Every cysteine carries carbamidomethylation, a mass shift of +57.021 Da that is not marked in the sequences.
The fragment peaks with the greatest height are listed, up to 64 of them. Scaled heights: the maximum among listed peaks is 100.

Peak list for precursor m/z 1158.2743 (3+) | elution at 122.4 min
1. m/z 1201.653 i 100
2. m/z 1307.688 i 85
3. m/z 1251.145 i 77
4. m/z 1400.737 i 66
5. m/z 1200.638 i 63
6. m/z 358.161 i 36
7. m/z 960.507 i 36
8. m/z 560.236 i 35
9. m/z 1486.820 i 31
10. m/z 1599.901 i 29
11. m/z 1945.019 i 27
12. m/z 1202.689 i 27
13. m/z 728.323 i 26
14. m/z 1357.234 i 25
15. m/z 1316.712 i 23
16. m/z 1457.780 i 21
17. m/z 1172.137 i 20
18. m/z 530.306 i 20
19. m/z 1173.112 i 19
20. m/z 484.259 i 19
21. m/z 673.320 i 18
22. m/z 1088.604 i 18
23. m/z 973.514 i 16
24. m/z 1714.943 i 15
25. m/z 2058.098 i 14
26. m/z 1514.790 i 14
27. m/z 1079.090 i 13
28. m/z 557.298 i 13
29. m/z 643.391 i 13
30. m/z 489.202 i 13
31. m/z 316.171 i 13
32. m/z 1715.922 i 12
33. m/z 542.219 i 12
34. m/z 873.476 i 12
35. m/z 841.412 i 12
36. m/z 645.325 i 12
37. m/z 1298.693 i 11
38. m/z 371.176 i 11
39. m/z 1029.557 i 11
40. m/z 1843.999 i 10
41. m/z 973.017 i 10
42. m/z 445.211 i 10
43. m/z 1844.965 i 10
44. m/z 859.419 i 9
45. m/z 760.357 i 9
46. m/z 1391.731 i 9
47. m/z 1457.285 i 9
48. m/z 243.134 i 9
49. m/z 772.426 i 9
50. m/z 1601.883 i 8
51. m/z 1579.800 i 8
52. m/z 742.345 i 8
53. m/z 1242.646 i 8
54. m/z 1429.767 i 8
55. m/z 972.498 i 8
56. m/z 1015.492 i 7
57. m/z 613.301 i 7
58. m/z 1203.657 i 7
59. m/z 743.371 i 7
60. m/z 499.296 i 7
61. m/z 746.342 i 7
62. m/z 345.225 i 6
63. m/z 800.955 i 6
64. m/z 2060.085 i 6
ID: AMLEDISVLTGGEVITEDLGLDLKSTEIGQLGR
Estimated confidence: very high, 99%
Mods: none | Precursor error: -0.2 ppm | Bond coverage: 24 of 32 | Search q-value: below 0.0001 | Taxon: Bacillus atrophaeus | Residues whose order the peaks leave open: A1-L3, G12-E13, G20-L21, D22-L23, G29-Q30, L31-R33
Marked peaks:
1. m/z 1201.653 i 100 id unassigned
2. m/z 1307.688 i 85 id y25^2+
3. m/z 1251.145 i 77 id y24^2+
4. m/z 1400.737 i 66 id y27^2+
5. m/z 1200.638 i 63 id y23^2+
6. m/z 358.161 i 36 id internal LED
7. m/z 960.507 i 36 id y9
8. m/z 560.236 i 35 id b5
9. m/z 1486.820 i 31 id y14
10. m/z 1599.901 i 29 id y15
11. m/z 1945.019 i 27 id y18
12. m/z 1202.689 i 27 id unassigned
13. m/z 728.323 i 26 id unassigned
14. m/z 1357.234 i 25 id y26^2+
15. m/z 1316.712 i 23 id y12
16. m/z 1457.780 i 21 id y28^2+ isotope
17. m/z 1172.137 i 20 id y22^2+
18. m/z 530.306 i 20 id y5
19. m/z 1173.112 i 19 id unassigned
20. m/z 484.259 i 19 id unassigned
21. m/z 673.320 i 18 id b6
22. m/z 1088.604 i 18 id y10
23. m/z 973.514 i 16 id y18^2+ isotope
24. m/z 1714.943 i 15 id y16
25. m/z 2058.098 i 14 id y19
26. m/z 1514.790 i 14 id y29^2+
27. m/z 1079.090 i 13 id y20^2+
28. m/z 557.298 i 13 id unassigned
29. m/z 643.391 i 13 id y6
30. m/z 489.202 i 13 id internal MLED
31. m/z 316.171 i 13 id b3
32. m/z 1715.922 i 12 id unassigned
33. m/z 542.219 i 12 id b5-H2O
34. m/z 873.476 i 12 id y8
35. m/z 841.412 i 12 id b8-H2O
36. m/z 645.325 i 12 id a6
37. m/z 1298.693 i 11 id y12-H2O
38. m/z 371.176 i 11 id unassigned
39. m/z 1029.557 i 11 id y19^2+
40. m/z 1843.999 i 10 id y17
41. m/z 973.017 i 10 id y18^2+
42. m/z 445.211 i 10 id b4
43. m/z 1844.965 i 10 id unassigned
44. m/z 859.419 i 9 id b8
45. m/z 760.357 i 9 id b7
46. m/z 1391.731 i 9 id y27-H2O^2+
47. m/z 1457.285 i 9 id y28^2+
48. m/z 243.134 i 9 id internal LE
49. m/z 772.426 i 9 id y7
50. m/z 1601.883 i 8 id unassigned
51. m/z 1579.800 i 8 id unassigned
52. m/z 742.345 i 8 id b7-H2O
53. m/z 1242.646 i 8 id y24-NH3^2+
54. m/z 1429.767 i 8 id unassigned
55. m/z 972.498 i 8 id b9
56. m/z 1015.492 i 7 id unassigned
57. m/z 613.301 i 7 id unassigned
58. m/z 1203.657 i 7 id unassigned
59. m/z 743.371 i 7 id unassigned
60. m/z 499.296 i 7 id unassigned
61. m/z 746.342 i 7 id unassigned
62. m/z 345.225 i 6 id y3
63. m/z 800.955 i 6 id unassigned
64. m/z 2060.085 i 6 id unassigned

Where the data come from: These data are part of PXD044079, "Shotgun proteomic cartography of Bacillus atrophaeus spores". Sampled organism(s): Bacillus atrophaeus ATCC 9372. The sample: strain: ATCC 9372; material: spores; extract: SDS-PAGE single band, trypsin digest. Protease: trypsin. Mass spectrometer: Q Exactive HF.